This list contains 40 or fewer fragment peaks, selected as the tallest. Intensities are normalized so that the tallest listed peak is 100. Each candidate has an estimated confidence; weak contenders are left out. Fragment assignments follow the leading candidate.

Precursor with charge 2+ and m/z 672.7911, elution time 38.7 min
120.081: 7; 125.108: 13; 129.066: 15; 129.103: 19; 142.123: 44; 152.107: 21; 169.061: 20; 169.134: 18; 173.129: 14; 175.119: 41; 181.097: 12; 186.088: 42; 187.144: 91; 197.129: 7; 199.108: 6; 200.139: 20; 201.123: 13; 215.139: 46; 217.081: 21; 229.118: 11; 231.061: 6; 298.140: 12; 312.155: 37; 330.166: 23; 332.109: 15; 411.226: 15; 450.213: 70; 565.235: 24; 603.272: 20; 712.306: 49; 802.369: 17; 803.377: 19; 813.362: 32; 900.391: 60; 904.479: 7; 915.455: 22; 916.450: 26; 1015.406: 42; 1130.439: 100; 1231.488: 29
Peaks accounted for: y_1 +R at 175.119, y_4 +GMS at 450.213, y_5 +D at 565.235, y_6 +F at 712.306, y_7 +T at 813.362, y_8 +S at 900.391, y_9 +D at 1015.406, y_10 +D at 1130.439, y_11 +T at 1231.488, b_2 +LT at 215.139, b_3 +D at 330.166, b_2-H2O at 197.129, b_3-H2O at 312.155, a_2 at 187.144, int. TD at 217.081, int. DD at 231.061, int. TDD at 332.109, Imm-F at 120.081
Likeliest peptide: LTDDSTFDGMSR
Match confidence: 0.99
Modifications: none; Chemical formula: C54H85N15O23S; Monoisotopic mass: 1343.5663 Da; Mass error: +1.0 ppm; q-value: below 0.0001; Residues whose order the peaks leave open: G9-S11

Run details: Derived from Microbacterium sp. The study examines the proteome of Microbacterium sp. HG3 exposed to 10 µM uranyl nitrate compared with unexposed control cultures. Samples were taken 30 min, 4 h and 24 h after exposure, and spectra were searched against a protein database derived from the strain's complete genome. Sample details: strain: HG3. Cleavage enzyme: trypsin. The data come from Q Exactive HF.